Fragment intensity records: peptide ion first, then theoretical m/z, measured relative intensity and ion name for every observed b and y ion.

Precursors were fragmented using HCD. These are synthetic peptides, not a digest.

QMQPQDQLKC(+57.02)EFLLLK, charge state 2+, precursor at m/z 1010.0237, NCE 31
  [147.113,8%] [y1+]
  [260.106,15%] [b2+]
  [260.197,16%] [y2+]
  [373.281,17%] [y3+]
  [388.165,29%] [b3+]
  [486.365,6%] [y4+]
  [633.433,6%] [y5+]
  [693.811,1%] [b11++]
  [728.303,2%] [b6+]
  [767.345,5%] [b12++]
  [816.445,100%] [y13++]
  [823.887,7%] [b13++]
  [922.507,11%] [y7+]
  [945.994,5%] [y15++]
  [969.446,2%] [b8+]
  [1050.602,12%] [y8+]
  [1163.686,6%] [y9+]
  [1291.744,8%] [y10+]
  [1406.771,9%] [y11+]
  [1631.883,41%] [y13+]

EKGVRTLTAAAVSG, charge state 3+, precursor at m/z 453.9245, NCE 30
  [163.071,100%] [y2+]
  [258.145,4%] [b2+]
  [262.140,3%] [y3+]
  [315.166,3%] [b3+]
  [478.780,18%] [b9++]
  [514.298,59%] [b10++]
  [549.817,62%] [b11++]
  [570.336,1%] [b5+]
  [599.351,6%] [b12++]
  [784.468,2%] [b7+]
  [956.552,3%] [b9+]
  [1027.589,10%] [b10+]
  [1098.627,32%] [b11+]

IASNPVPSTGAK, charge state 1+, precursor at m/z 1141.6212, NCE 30
  [185.128,2%] [b2+]
  [376.219,6%] [y4+]
  [386.203,9%] [b4+]
  [483.256,7%] [b5+]
  [560.304,100%] [y6+]
  [582.325,6%] [b6+]
  [659.372,2%] [y7+]
  [756.425,23%] [y8+]
  [870.468,3%] [y9+]
  [957.500,5%] [y10+]

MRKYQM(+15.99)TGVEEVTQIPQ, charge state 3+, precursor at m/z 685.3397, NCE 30
  [147.076,16%] [y1+]
  [244.129,100%] [y2+]
  [288.149,2%] [b2+]
  [357.213,3%] [y3+]
  [416.244,1%] [b3+]
  [556.273,1%] [b9++]
  [579.307,1%] [b4+]
  [620.794,3%] [b10++]
  [707.366,1%] [b5+]
  [734.850,8%] [b12++]
  [785.374,5%] [b13++]
  [849.403,13%] [b14++]
  [854.401,1%] [b6+]
  [883.935,1%] [y15++]
  [905.945,4%] [b15++]
  [1111.539,2%] [b9+]
  [1240.581,1%] [b10+]
  [1369.624,1%] [b11+]
  [1468.692,1%] [b12+]
  [1569.740,1%] [b13+]

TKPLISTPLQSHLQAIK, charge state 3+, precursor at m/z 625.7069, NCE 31
  [147.113,16%] [y1+]
  [230.150,61%] [b2+]
  [260.197,9%] [y2+]
  [331.234,11%] [y3+]
  [371.229,2%] [b7++]
  [459.293,8%] [y4+]
  [567.835,67%] [y10++]
  [572.377,12%] [y5+]
  [618.359,24%] [y11++]
  [661.875,35%] [y12++]
  [709.436,17%] [y6+]
  [718.417,58%] [y13++]
  [741.451,3%] [b7+]
  [774.959,19%] [y14++]
  [796.468,30%] [y7+]
  [823.485,96%] [y15++]
  [924.526,16%] [y8+]
  [1037.610,7%] [y9+]
  [1134.663,100%] [y10+]
  [1235.711,16%] [y11+]
  [1322.743,36%] [y12+]
  [1435.827,7%] [y13+]

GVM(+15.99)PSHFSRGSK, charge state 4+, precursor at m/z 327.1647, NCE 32
  [147.113,12%] [y1+]
  [157.097,35%] [b2+]
  [234.145,5%] [y2+]
  [267.653,9%] [y5++]
  [273.480,4%] [y7+++]
  [291.166,10%] [y3+]
  [334.842,9%] [y9+++]
  [341.188,19%] [y6++]
  [409.717,49%] [y7++]
  [447.267,3%] [y4+]
  [453.233,32%] [y8++]
  [501.759,10%] [y9++]
  [534.299,58%] [y5+]
  [681.368,100%] [y6+]
  [818.427,11%] [y7+]
  [905.459,12%] [y8+]

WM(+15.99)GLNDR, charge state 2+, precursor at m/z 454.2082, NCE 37
  [175.119,71%] [y1+]
  [259.140,1%] [y4++]
  [290.146,8%] [y2+]
  [334.122,3%] [b2+]
  [391.143,2%] [b3+]
  [404.189,22%] [y3+]
  [517.273,18%] [y4+]
  [574.294,100%] [y5+]
  [721.330,18%] [y6+]

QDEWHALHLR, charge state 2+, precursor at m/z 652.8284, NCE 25
  [175.119,47%] [y1+]
  [288.203,22%] [y2+]
  [373.135,23%] [b3+]
  [373.725,11%] [y6++]
  [425.262,60%] [y3+]
  [531.286,100%] [y8++]
  [538.346,40%] [y4+]
  [588.799,56%] [y9++]
  [609.383,96%] [y5+]
  [696.274,15%] [b5+]
  [746.442,82%] [y6+]
  [767.311,15%] [b6+]
  [932.521,41%] [y7+]

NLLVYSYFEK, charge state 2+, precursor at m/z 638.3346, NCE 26
  [147.113,2%] [y1+]
  [228.134,63%] [b2+]
  [276.155,3%] [y2+]
  [341.218,63%] [b3+]
  [418.695,1%] [y6++]
  [423.224,6%] [y3+]
  [440.287,11%] [b4+]
  [468.229,1%] [y7++]
  [524.771,2%] [y8++]
  [581.313,1%] [y9++]
  [586.287,9%] [y4+]
  [603.350,1%] [b5+]
  [673.319,15%] [y5+]
  [836.383,79%] [y6+]
  [935.451,95%] [y7+]
  [1048.535,100%] [y8+]
  [1161.619,1%] [y9+]

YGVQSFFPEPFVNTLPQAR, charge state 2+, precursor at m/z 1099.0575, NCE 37
  [175.119,13%] [y1+]
  [221.092,25%] [b2+]
  [246.156,3%] [y2+]
  [320.160,14%] [b3+]
  [374.215,1%] [y3+]
  [448.219,6%] [b4+]
  [471.267,52%] [y4+]
  [535.251,3%] [b5+]
  [571.819,1%] [y10++]
  [584.352,12%] [y5+]
  [682.320,2%] [b6+]
  [685.399,6%] [y6+]
  [799.442,16%] [y7+]
  [829.388,1%] [b7+]
  [898.510,10%] [y8+]
  [1045.579,4%] [y9+]
  [1142.632,59%] [y10+]
  [1271.674,6%] [y11+]
  [1368.727,100%] [y12+]
  [1515.795,24%] [y13+]
  [1662.864,7%] [y14+]
  [1749.896,7%] [y15+]

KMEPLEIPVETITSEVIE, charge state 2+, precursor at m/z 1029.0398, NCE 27
  [148.060,3%] [y1+]
  [261.145,19%] [y2+]
  [360.213,4%] [y3+]
  [389.185,6%] [b3+]
  [489.255,3%] [y4+]
  [599.322,3%] [b5+]
  [634.334,15%] [b11++]
  [677.335,3%] [y6+]
  [690.876,15%] [b12++]
  [728.365,23%] [b6+]
  [741.400,28%] [b13++]
  [784.916,5%] [b14++]
  [841.449,100%] [b7+]
  [849.437,30%] [b15++]
  [898.971,40%] [b16++]
  [955.513,8%] [b17++]
  [1020.510,6%] [y9+]
  [1037.570,9%] [b9+]
  [1166.613,5%] [b10+]
  [1216.631,13%] [y11+]
  [1267.660,7%] [b11+]
  [1380.744,8%] [b12+]
  [1481.792,3%] [b13+]